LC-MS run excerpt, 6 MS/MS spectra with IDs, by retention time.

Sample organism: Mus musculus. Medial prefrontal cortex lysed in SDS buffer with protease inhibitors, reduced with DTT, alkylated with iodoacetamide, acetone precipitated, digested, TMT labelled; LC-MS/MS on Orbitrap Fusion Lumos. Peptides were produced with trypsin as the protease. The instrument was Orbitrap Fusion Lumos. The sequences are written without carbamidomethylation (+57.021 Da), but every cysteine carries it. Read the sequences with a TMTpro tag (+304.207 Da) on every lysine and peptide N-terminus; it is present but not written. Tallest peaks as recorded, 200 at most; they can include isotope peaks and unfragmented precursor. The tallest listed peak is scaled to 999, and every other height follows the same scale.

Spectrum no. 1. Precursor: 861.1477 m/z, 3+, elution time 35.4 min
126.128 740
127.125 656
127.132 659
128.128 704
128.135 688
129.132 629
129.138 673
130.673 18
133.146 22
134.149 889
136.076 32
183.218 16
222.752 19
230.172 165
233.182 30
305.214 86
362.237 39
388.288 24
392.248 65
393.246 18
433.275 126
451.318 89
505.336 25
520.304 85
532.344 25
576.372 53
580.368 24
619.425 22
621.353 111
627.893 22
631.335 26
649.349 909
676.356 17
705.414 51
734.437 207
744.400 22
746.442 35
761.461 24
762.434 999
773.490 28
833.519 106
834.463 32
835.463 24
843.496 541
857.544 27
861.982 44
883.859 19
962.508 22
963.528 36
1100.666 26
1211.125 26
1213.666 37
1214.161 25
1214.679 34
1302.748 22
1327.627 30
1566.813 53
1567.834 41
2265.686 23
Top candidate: SIAEEQYSDLEKEK
Match probability: 90%
Molecular formula: C95[13C]21H188N20[15N]6O38
Protein match: Rho-associated protein kinase 2 (Rock2, P70336)
Identified fragments: 451.318 [y1] | 580.368 [y2] | 627.893 [y5++] | 392.248 [b1] | 505.336 [b2] | 576.372 [b3] | 705.414 [b4] | 834.463 [b5] | 962.508 [b6] | 1327.627 [b9] | 136.076 [immonium Y] | 305.214 [intact tag] | 126.128 [tag reporter] | 127.125 [tag reporter] | 127.132 [tag reporter] | 128.128 [tag reporter] | 128.135 [tag reporter] | 129.132 [tag reporter] | 129.138 [tag reporter] | 133.146 [tag reporter] | 134.149 [tag reporter] | 835.463 [b5 isotope]

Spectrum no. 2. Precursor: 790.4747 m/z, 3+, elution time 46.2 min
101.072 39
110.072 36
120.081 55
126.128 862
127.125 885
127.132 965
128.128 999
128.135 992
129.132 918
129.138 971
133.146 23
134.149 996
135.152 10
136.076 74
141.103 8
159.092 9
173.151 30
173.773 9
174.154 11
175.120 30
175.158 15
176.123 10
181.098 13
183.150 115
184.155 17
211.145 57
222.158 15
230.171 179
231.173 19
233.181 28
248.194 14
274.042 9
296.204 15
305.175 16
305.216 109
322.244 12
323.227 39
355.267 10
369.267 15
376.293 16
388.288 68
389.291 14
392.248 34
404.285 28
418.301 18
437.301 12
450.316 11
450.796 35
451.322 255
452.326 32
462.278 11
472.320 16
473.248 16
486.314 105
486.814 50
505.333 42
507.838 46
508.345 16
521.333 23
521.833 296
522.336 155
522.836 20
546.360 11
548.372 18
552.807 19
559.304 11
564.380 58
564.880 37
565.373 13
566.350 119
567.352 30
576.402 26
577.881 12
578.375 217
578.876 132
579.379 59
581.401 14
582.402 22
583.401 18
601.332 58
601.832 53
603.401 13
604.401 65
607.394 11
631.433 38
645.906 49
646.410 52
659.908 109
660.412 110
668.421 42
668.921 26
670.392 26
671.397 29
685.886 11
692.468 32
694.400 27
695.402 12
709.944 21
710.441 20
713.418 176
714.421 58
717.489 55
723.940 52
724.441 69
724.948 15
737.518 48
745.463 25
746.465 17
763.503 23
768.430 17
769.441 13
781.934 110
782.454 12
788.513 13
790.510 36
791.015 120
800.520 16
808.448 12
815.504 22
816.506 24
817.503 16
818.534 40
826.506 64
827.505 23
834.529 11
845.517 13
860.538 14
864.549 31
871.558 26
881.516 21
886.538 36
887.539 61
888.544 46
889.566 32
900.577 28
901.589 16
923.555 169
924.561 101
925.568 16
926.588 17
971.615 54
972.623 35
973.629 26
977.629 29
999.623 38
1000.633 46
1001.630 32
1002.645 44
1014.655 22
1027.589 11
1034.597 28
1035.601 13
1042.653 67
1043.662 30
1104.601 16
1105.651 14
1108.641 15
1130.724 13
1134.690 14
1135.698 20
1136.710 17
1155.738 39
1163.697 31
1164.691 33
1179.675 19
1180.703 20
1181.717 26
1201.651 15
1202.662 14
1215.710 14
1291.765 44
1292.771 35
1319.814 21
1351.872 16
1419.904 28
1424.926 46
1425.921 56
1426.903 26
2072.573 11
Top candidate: KYAALYQPLFDK
Match probability: 99%
Molecular formula: C95[13C]21H180N18[15N]6O27
Protein match: Nucleosome assembly protein 1-like 4 (Nap1l4, Q78ZA7)
Identified fragments: 451.322 [y1] | 566.350 [y2] | 713.418 [y3] | 826.506 [y4] | 923.555 [y5] | 462.278 [y5++] | 737.518 [b1] | 369.267 [b1++] | 900.577 [b2] | 450.796 [b2++] | 971.615 [b3] | 486.314 [b3++] | 1042.653 [b4] | 521.833 [b4++] | 1155.738 [b5] | 578.375 [b5++] | 659.908 [b6++] | 723.940 [b7++] | 1034.597 [y6-NH3] | 808.448 [y11-NH3++] | 183.150 [int(PL-CO)] | 211.145 [int(PL)] | 101.072 [immonium Q] | 120.081 [immonium F] | 136.076 [immonium Y] | 305.216 [intact tag] | 126.128 [tag reporter] | 127.125 [tag reporter] | 127.132 [tag reporter] | 128.128 [tag reporter] | 128.135 [tag reporter] | 129.132 [tag reporter] | 129.138 [tag reporter] | 133.146 [tag reporter] | 134.149 [tag reporter] | 135.152 [tag reporter] | 184.155 [int(PL-CO) isotope] | 452.326 [y1 isotope] | 486.814 [b3++ isotope] | 522.336 [b4++ isotope] | 522.836 [b4++ 2nd isotope] | 567.352 [y2 isotope] | 578.876 [b5++ isotope] | 579.379 [b5++ 2nd isotope] | 660.412 [b6++ isotope] | 714.421 [y3 isotope] | 724.441 [b7++ isotope] | 724.948 [b7++ 2nd isotope] | 827.505 [y4 isotope] | 924.561 [y5 isotope] | 925.568 [y5 2nd isotope] | 972.623 [b3 isotope] | 973.629 [b3 2nd isotope] | 1035.601 [y6-NH3 isotope] | 1043.662 [b4 isotope]

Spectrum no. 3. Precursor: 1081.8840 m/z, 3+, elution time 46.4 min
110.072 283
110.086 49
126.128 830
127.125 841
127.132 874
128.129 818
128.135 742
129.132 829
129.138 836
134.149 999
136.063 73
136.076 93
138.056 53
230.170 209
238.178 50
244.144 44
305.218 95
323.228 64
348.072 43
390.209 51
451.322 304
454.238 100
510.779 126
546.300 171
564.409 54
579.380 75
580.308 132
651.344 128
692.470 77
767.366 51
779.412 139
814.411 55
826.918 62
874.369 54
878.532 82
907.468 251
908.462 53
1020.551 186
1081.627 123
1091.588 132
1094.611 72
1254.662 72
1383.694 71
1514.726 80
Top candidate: SGMAQQIAYEMHLEQQSEGELQK
Match probability: 99%
Molecular formula: C126[13C]14H225N33[15N]4O46S2
Protein match: Ral GTPase-activating protein subunit beta (Ralgapb, Q8BQZ4)
Identified fragments: 451.322 [y1] | 579.380 [y2] | 692.470 [y3] | 878.532 [y5] | 1094.611 [y7] | 580.308 [b3] | 651.344 [b4] | 779.412 [b5] | 907.468 [b6] | 1020.551 [b7] | 1091.588 [b8] | 1254.662 [b9] | 1383.694 [b10] | 1514.726 [b11] | 110.072 [immonium H] | 136.076 [immonium Y] | 305.218 [intact tag] | 126.128 [tag reporter] | 127.125 [tag reporter] | 127.132 [tag reporter] | 128.129 [tag reporter] | 128.135 [tag reporter] | 129.132 [tag reporter] | 129.138 [tag reporter] | 134.149 [tag reporter]

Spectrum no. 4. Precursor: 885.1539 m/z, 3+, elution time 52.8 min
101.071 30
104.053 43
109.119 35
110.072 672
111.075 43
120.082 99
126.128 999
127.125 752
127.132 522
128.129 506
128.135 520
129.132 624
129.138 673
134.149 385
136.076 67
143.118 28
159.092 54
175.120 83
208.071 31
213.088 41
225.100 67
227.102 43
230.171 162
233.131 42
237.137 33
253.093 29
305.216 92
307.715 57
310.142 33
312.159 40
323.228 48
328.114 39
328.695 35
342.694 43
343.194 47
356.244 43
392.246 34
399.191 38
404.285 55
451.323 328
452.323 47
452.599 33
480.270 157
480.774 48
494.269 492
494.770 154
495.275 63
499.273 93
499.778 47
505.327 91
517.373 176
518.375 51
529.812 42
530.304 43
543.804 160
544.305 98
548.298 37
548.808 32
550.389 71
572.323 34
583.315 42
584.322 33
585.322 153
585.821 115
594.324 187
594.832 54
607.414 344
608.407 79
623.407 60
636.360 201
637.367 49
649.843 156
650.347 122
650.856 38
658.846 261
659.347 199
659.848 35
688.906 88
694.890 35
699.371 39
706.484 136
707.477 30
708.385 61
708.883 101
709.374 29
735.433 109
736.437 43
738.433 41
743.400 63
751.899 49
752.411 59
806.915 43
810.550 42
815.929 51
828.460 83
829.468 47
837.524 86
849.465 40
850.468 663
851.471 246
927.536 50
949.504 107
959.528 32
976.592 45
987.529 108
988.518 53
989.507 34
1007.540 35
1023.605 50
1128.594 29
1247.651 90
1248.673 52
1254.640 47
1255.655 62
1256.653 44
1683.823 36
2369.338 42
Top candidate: SLMVDHVTEVSQWMVGVK
Match probability: 99%
Molecular formula: C106[13C]14H195N25[15N]4O33S2
Protein match: Steroid receptor RNA activator 1 (Sra1, Q80VJ2)
Identified fragments: 451.323 [y1] | 550.389 [y2] | 607.414 [y3] | 706.484 [y4] | 837.524 [y5] | 1023.605 [y6] | 392.246 [b1] | 505.327 [b2] | 636.360 [b3] | 735.433 [b4] | 850.468 [b5] | 987.529 [b6] | 494.269 [b6++] | 543.804 [b7++] | 594.324 [b8++] | 658.846 [b9++] | 708.385 [b10++] | 751.899 [b11++] | 815.929 [b12++] | 585.322 [b8-H2O++] | 649.843 [b9-H2O++] | 699.371 [b10-H2O++] | 806.915 [b12-H2O++] | 959.528 [a6] | 225.100 [int(DH-CO)] | 237.137 [int(HV)] | 253.093 [int(DH)] | 101.071 [immonium Q] | 104.053 [immonium M] | 110.072 [immonium H] | 159.092 [immonium W] | 305.216 [intact tag] | 126.128 [tag reporter] | 127.125 [tag reporter] | 127.132 [tag reporter] | 128.129 [tag reporter] | 128.135 [tag reporter] | 129.132 [tag reporter] | 129.138 [tag reporter] | 134.149 [tag reporter] | 111.075 [immonium H isotope] | 452.323 [y1 isotope] | 494.770 [b6++ isotope] | 495.275 [b6++ 2nd isotope] | 544.305 [b7++ isotope] | 585.821 [b8-H2O++ isotope] | 637.367 [b3 isotope] | 650.347 [b9-H2O++ isotope] | 659.347 [b9++ isotope] | 659.848 [b9++ 2nd isotope] | 708.883 [b10++ isotope] | 736.437 [b4 isotope] | 851.471 [b5 isotope]

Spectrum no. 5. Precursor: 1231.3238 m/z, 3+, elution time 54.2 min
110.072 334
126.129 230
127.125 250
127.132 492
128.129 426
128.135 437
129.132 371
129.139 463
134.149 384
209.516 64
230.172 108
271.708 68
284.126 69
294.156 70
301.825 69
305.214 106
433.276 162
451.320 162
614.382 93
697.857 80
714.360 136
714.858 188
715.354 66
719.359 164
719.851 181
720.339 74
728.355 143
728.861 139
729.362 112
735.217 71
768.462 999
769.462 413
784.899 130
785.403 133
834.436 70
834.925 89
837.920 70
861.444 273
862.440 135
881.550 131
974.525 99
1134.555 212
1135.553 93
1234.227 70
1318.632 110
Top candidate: QQGAGDLCPSHLVAPADLGSSLFANIPGYK
Match probability: 90%
Molecular formula: C152[13C]14H261N39[15N]4O49S
Protein match: Ubiquitin-like modifier-activating enzyme ATG7 (Atg7, Q9D906)
Identified fragments: 451.320 [y1] | 614.382 [y2] | 768.462 [y4] | 881.550 [y5] | 433.276 [b1] | 861.444 [b6] | 974.525 [b7] | 1134.555 [b8] | 1318.632 [b10] | 728.355 [b11++] | 784.899 [b12++] | 834.436 [b13++] | 719.359 [b11-H2O++] | 719.851 [b11-NH3++] | 284.126 [int(PAD)] | 110.072 [immonium H] | 305.214 [intact tag] | 126.129 [tag reporter] | 127.125 [tag reporter] | 127.132 [tag reporter] | 128.129 [tag reporter] | 128.135 [tag reporter] | 129.132 [tag reporter] | 129.139 [tag reporter] | 134.149 [tag reporter] | 728.861 [b11++ isotope] | 729.362 [b11++ 2nd isotope] | 769.462 [y4 isotope] | 785.403 [b12++ isotope] | 862.440 [b6 isotope] | 1135.553 [b8 isotope]

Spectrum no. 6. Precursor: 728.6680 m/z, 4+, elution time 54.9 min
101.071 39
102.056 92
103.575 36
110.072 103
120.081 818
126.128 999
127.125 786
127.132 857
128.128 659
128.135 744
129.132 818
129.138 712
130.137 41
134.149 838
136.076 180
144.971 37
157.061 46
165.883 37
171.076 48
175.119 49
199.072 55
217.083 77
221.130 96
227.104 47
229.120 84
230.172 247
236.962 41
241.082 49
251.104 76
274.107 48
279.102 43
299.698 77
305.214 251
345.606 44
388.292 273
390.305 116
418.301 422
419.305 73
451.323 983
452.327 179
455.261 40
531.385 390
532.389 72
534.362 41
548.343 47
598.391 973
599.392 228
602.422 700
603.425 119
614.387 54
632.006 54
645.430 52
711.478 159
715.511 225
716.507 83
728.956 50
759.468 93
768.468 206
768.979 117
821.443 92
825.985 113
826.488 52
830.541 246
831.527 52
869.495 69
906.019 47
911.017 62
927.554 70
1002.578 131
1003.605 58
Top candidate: IIALDGDTKNSTFSELFK
Match probability: 90%
Molecular formula: C114[13C]21H218N24[15N]6O39
Protein match: Transketolase (Tkt, P40142)
Identified fragments: 451.323 [y1] | 598.391 [y2] | 299.698 [y2++] | 711.478 [y3] | 927.554 [y5] | 418.301 [b1] | 531.385 [b2] | 602.422 [b3] | 715.511 [b4] | 830.541 [b5] | 1002.578 [b7] | 768.468 [b9++] | 759.468 [b9-H2O++] | 911.017 [b12-NH3++] | 390.305 [a1] | 199.072 [int(DT-H2O)] | 217.083 [int(DT)] | 229.120 [int(LD)] | 274.107 [int(GDT)] | 534.362 [int(TK)] | 102.056 [immonium E] | 120.081 [immonium F] | 305.214 [intact tag] | 126.128 [tag reporter] | 127.125 [tag reporter] | 127.132 [tag reporter] | 128.128 [tag reporter] | 128.135 [tag reporter] | 129.132 [tag reporter] | 129.138 [tag reporter] | 130.137 [tag reporter] | 134.149 [tag reporter] | 419.305 [b1 isotope] | 452.327 [y1 isotope] | 532.389 [b2 isotope] | 599.392 [y2 isotope] | 603.425 [b3 isotope]